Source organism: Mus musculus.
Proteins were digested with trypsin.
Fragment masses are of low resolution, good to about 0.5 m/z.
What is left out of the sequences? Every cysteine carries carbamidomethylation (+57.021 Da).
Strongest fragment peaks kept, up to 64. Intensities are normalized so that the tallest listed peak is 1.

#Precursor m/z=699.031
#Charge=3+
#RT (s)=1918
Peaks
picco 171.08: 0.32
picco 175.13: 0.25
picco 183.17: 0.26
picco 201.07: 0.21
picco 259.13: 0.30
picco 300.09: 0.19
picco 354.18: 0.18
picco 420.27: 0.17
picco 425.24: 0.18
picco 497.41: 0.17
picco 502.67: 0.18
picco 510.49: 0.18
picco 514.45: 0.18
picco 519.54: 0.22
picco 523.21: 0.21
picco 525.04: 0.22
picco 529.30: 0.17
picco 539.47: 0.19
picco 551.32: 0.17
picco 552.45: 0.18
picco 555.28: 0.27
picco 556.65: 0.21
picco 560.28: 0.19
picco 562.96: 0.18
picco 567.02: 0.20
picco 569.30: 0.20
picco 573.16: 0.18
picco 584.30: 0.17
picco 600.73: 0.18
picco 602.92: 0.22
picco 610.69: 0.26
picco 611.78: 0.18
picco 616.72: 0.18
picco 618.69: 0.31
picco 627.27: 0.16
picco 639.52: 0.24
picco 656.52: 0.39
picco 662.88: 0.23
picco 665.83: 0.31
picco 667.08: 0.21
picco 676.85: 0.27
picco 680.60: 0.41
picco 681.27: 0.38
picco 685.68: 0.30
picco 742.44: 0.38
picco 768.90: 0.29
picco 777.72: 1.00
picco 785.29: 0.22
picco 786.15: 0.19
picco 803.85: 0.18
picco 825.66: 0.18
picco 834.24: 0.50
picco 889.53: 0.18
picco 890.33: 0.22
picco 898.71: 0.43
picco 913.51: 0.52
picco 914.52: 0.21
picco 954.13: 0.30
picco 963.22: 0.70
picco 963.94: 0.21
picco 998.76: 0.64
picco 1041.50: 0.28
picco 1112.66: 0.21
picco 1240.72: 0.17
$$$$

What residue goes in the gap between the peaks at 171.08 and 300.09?
Measured gap 129.01 versus residue mass 129.04: a match to glutamate (E).

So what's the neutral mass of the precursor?
First m/z − 1.00728, then × 3: 2094.071 Da.

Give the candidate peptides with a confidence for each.
VAEELALEQAKKESEHQR
ID confidence: very strong

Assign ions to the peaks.
b2: 171.08
y1: 175.13
b3: 300.09
y4-H2O: 551.32
y14 3+ or y9 2+: 556.65
y4: 569.30
y11 2+: 685.68
y13 2+: 777.72
y6: 785.29
y14 2+: 834.24
y15 2+: 898.71
y7: 913.51
y7 iso1: 914.52
y16 2+: 963.22
y17 2+: 998.76
y8: 1041.50
y9: 1112.66
y10: 1240.72

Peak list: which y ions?
y1, y4, y6, y7, y8, y9, y10, y11, y13, y14, y15, y16 and y17.

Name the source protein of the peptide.
MICOS complex subunit Mic19 (Chchd3, Q9CRB9), residues 66 to 83.

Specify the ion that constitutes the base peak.
The peak at m/z 777.72 comes from y13 2+, that is, the last 13 residues (ALEQAKKESEHQR), charge 2+.